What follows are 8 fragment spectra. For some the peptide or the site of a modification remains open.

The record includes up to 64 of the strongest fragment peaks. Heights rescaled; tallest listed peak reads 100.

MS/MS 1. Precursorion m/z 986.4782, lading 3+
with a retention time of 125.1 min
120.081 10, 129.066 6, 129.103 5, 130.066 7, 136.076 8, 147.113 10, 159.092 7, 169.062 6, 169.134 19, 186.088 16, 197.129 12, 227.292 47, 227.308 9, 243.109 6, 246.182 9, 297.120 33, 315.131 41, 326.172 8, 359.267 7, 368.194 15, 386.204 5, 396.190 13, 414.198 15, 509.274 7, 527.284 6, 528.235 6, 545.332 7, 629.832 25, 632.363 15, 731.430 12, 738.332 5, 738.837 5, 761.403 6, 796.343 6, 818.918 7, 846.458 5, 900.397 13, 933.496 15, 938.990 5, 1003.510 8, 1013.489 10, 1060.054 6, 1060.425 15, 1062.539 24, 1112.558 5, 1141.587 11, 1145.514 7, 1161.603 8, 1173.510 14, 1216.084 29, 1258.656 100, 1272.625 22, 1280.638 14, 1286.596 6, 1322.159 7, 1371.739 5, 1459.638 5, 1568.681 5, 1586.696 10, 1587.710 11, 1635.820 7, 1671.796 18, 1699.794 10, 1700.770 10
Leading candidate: not identified
Observed mass: 2956.413 Da

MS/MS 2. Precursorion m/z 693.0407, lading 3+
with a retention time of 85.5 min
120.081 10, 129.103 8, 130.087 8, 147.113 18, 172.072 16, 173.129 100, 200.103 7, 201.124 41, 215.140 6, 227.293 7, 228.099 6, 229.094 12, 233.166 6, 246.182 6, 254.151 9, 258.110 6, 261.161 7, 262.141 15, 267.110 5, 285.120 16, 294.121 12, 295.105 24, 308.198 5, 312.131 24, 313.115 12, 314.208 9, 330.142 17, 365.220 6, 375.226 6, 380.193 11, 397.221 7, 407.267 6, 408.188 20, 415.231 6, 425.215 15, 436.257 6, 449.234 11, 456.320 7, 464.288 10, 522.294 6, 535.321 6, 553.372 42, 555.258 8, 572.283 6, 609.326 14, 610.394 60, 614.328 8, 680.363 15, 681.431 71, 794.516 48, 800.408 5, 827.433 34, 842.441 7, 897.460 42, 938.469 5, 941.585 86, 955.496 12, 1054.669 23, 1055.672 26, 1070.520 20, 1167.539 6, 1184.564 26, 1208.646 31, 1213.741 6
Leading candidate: SLIAQAADVPTLPWSGSHVK
Chance of being right: 90%
Backbone bonds with an ion: 8 of 19; Observed mass: 2076.100 Da
Peaks accounted for: y1 (147.113) | y2 (246.182) | y6 (614.328) | y7 (800.408) | y8 (897.460) | y8²⁺ (449.234) | y11 (1208.646) | b2 (201.124) | b3 (314.208) | y1-H2O (129.103) | y1-NH3 (130.087) | a2 (173.129) | internal-AAD (258.110)

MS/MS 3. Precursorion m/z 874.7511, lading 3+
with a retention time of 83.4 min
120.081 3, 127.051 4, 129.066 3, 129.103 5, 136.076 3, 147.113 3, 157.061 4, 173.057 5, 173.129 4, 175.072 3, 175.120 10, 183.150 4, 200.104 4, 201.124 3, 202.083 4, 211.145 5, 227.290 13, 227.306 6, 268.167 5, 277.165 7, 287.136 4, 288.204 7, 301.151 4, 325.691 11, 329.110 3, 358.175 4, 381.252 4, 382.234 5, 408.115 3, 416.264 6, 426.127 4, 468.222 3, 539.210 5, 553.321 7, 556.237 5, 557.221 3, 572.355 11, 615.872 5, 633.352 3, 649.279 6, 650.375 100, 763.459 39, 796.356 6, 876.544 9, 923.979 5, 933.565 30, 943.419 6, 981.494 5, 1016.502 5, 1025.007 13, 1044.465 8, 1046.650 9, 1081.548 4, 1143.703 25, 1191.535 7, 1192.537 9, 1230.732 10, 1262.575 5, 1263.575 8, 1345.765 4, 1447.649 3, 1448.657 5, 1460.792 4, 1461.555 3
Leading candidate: GDNSSLSN[+0.9840]TGNNDDSPLGILPHQIR
Chance of being right: 90%
Backbone bonds with an ion: 18 of 24; Observed mass: 2621.231 Da
Peaks accounted for: y1 (175.120) | y2 (288.204) | y3 (416.264) | y4 (553.321) | y4²⁺ (277.165) | y5 (650.375) | y5²⁺ (325.691) | y6 (763.459) | y6²⁺ (382.234) | y7 (876.544) | y8 (933.565) | y9 (1046.650) | y10 (1143.703) | y10²⁺ (572.355) | y11 (1230.732) | y11²⁺ (615.872) | y12 (1345.765) | y13 (1460.792) | y17²⁺ (923.979) | y18²⁺ (981.494) | y19²⁺ (1025.007) | y20²⁺ (1081.548) | b2 (173.057) | y5-NH3 (633.352) | y19-NH3²⁺ (1016.502) | b6-H2O (556.237) | b6-NH3 (557.221) | internal-SS-H2O (157.061) | internal-SL-CO (173.129) | internal-SS (175.072) | internal-PL-CO (183.150) | internal-SL (201.124) | internal-NS (202.083) | internal-PL (211.145) | internal-PLG (268.167) | internal-PLGI (381.252)

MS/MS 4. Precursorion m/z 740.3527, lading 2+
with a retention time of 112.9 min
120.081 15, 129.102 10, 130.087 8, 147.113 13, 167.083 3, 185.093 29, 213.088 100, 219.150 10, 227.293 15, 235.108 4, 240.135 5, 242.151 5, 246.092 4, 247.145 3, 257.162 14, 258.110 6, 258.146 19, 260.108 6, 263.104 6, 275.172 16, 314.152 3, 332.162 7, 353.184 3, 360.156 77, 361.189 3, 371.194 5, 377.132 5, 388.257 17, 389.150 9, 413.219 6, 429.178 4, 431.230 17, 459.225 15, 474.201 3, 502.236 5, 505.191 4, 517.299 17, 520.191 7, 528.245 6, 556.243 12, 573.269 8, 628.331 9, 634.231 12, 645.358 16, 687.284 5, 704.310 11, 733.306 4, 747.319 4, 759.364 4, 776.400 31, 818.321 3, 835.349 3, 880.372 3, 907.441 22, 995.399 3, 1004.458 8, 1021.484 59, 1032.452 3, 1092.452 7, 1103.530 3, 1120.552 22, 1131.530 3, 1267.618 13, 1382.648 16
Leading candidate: PDFVNMMQEIQK
Chance of being right: 99%
Backbone bonds with an ion: 11 of 11; Observed mass: 1478.691 Da
Peaks accounted for: y1 (147.113) | y2 (275.172) | y3 (388.257) | y4 (517.299) | y5 (645.358) | y6 (776.400) | y7 (907.441) | y8 (1021.484) | y9 (1120.552) | y10 (1267.618) | y11 (1382.648) | b2 (213.088) | b3 (360.156) | b4 (459.225) | b5 (573.269) | b6 (704.310) | b7 (835.349) | b9 (1092.452) | y1-H2O (129.102) | y1-NH3 (130.087) | y2-H2O (257.162) | y2-NH3 (258.146) | y5-NH3 (628.331) | y8-NH3 (1004.458) | y8-H2O²⁺ (502.236) | y9-NH3 (1103.530) | b5-NH3 (556.243) | b6-NH3 (687.284) | b7-NH3 (818.321) | a2 (185.093) | a3 (332.162) | a4 (431.230) | internal-FV-CO (219.150) | internal-DF-CO (235.108) | internal-IQ (242.151) | internal-NM (246.092) | internal-FV (247.145) | internal-QE (258.110) | internal-MQ (260.108) | internal-DF (263.104) | internal-QEI-H2O (353.184) | internal-FVN (361.189) | internal-QEI (371.194) | internal-NMM (377.132) | internal-MQE (389.150) | internal-NMMQ (505.191) | internal-MMQE (520.191) | imm(F) (120.081)

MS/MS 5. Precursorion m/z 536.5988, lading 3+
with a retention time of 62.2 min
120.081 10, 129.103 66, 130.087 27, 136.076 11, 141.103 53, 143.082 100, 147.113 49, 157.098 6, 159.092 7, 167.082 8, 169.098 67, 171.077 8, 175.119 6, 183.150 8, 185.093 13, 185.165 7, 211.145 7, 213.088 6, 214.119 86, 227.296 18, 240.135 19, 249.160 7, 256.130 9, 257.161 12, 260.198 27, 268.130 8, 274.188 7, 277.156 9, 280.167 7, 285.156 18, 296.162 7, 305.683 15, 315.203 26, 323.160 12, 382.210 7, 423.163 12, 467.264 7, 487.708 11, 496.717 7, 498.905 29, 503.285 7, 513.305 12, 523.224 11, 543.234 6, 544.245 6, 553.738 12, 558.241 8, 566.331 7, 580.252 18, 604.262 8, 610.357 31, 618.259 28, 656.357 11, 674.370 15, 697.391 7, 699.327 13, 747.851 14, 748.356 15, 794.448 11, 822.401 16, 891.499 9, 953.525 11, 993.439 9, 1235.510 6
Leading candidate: LPGH[+15.9949]DIHGFDNEIK
Chance of being right: 20%
Competing matches: LPGHDIH[+15.9949]GFDNEIK (20%)
Observed mass: 1606.775 Da
Peaks accounted for for the first candidate: y1 (147.113) | y2 (260.198) | y4 (503.285) | y7 (822.401) | y12²⁺ (699.327) | y13²⁺ (747.851) | y13³⁺ (498.905) | b2 (211.145) | y1-H2O (129.103) | y1-NH3 (130.087) | y6-NH3 (748.356) | a2 (183.150) | imm(F) (120.081)

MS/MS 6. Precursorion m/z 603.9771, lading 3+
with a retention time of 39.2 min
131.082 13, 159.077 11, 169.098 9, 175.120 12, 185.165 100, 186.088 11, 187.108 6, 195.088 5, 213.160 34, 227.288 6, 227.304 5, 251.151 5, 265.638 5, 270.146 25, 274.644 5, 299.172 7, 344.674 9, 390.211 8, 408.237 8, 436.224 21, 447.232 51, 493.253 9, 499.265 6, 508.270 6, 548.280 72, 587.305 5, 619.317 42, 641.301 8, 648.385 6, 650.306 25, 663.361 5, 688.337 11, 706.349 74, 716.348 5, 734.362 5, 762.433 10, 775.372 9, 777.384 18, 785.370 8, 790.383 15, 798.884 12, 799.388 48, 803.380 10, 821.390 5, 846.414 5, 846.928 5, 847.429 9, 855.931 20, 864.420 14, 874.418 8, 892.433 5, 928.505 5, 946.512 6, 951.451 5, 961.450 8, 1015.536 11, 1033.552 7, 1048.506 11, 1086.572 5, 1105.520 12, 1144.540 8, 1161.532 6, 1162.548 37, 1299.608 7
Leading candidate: VLSSN[+0.9840]KEAKGASSIIC[+45.9877]R
Chance of being right: 30%
Observed mass: 1808.909 Da
Peaks accounted for: y1 (175.120) | y15²⁺ (799.388) | y16²⁺ (855.931) | b2 (213.160) | b10 (1015.536) | b10²⁺ (508.270) | b11 (1086.572) | b12²⁺ (587.305) | y5-H2O (619.317) | y6-H2O (706.349) | y7-H2O (777.384) | y11-H2O (1162.548) | y15-H2O²⁺ (790.383) | y16-H2O²⁺ (846.928) | y16-NH3²⁺ (847.429) | b10-H2O²⁺ (499.265) | a2 (185.165) | internal-AS-CO (131.082) | internal-AS (159.077)

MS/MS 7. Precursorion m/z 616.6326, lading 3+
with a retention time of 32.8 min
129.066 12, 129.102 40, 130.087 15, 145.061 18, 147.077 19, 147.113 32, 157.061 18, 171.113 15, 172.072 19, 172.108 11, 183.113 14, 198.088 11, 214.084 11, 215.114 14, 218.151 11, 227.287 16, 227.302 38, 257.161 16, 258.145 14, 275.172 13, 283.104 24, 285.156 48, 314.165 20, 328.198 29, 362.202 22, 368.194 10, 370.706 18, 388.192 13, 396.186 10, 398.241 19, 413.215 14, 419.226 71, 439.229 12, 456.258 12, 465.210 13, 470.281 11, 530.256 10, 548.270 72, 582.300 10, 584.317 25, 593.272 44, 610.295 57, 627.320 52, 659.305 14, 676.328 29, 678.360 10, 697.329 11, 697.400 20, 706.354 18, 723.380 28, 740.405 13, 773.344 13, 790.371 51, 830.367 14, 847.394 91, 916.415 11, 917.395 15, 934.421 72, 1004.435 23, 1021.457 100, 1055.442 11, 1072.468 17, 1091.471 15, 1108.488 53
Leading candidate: LGR[+0.9840]QGNLSSSGNQEGSQK
Chance of being right: 85%
Backbone bonds with an ion: 15 of 17; From protein: Filaggrin-2 (FLG2, Q5D862); Observed mass: 1846.876 Da
Peaks accounted for: y1 (147.113) | y2 (275.172) | y3 (362.202) | y4 (419.226) | y5 (548.270) | y6 (676.328) | y7 (790.371) | y8 (847.394) | y9 (934.421) | y10 (1021.457) | y11 (1108.488) | b2 (171.113) | b3 (328.198) | b4 (456.258) | b6 (627.320) | b6²⁺ (314.165) | b7 (740.405) | b7²⁺ (370.706) | y1-H2O (129.102) | y1-NH3 (130.087) | y2-H2O (257.161) | y2-NH3 (258.145) | y5-H2O (530.256) | y6-NH3 (659.305) | y7-NH3 (773.344) | y8-NH3 (830.367) | y9-H2O (916.415) | y9-NH3 (917.395) | y10-NH3 (1004.435) | y11-NH3 (1091.471) | b4-NH3 (439.229) | b6-NH3 (610.295) | b7-NH3 (723.380) | internal-SG (145.061) | internal-GN (172.072) | internal-GR[+0.9840] (215.114) | internal-GNL (285.156) | internal-QGNL (413.215)

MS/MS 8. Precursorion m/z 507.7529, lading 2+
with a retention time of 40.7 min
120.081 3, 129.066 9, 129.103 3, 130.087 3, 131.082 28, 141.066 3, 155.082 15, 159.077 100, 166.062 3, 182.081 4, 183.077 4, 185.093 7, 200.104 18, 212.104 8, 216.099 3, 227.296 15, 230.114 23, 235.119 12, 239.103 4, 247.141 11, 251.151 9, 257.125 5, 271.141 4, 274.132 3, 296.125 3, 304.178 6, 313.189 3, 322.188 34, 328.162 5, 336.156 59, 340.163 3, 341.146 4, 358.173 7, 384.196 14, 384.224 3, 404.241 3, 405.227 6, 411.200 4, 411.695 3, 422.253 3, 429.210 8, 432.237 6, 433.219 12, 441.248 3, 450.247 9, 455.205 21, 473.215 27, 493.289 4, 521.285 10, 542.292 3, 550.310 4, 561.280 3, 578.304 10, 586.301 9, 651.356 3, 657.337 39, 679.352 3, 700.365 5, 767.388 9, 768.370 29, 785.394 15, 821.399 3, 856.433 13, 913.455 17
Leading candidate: TGAQAIHPGY
Chance of being right: 99%
Backbone bonds with an ion: 9 of 9; Observed mass: 1013.491 Da
Peaks accounted for: y1 (182.081) | y2 (239.103) | y3 (336.156) | y4 (473.215) | y5 (586.301) | y6 (657.337) | y7 (785.394) | y8 (856.433) | y9 (913.455) | b2 (159.077) | b3 (230.114) | b4 (358.173) | b5 (429.210) | b6 (542.292) | b7 (679.352) | y4-H2O (455.205) | y7-NH3 (768.370) | b2-H2O (141.066) | b3-H2O (212.104) | b4-H2O (340.163) | b4-NH3 (341.146) | b5-H2O (411.200) | a2 (131.082) | a7 (651.356) | internal-GA (129.066) | internal-PG (155.082) | internal-AQ (200.104) | internal-HP (235.119) | internal-IH (251.151) | internal-GAQ (257.125) | internal-AQA (271.141) | internal-QAI (313.189) | internal-AIH (322.188) | internal-GAQA (328.162) | internal-AQAI (384.224) | internal-IHPG (405.227) | internal-QAIH (450.247)

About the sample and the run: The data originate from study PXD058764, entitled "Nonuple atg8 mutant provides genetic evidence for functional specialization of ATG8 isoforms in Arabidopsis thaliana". The sample analysed here came from Arabidopsis thaliana. The study tests whether the nine ATG8 isoforms of Arabidopsis thaliana have specialised functions, using a nonuple atg8 mutant complemented with single isoforms. Proximity labelling proteomics (TurboID fused to ATG8A or ATG8H, with TurboID alone as control) in seedlings under nitrogen starvation or control medium identifies isoform-specific interactors. Experimental condition: strain: Col-0; material: seedlings, 7-day-old; extract: streptavidin pull-down of biotinylated proteins, on-bead trypsin digest. Digestion was done with trypsin. Mass spectrometer: Orbitrap Exploris 480. Fragmentation method: HCD.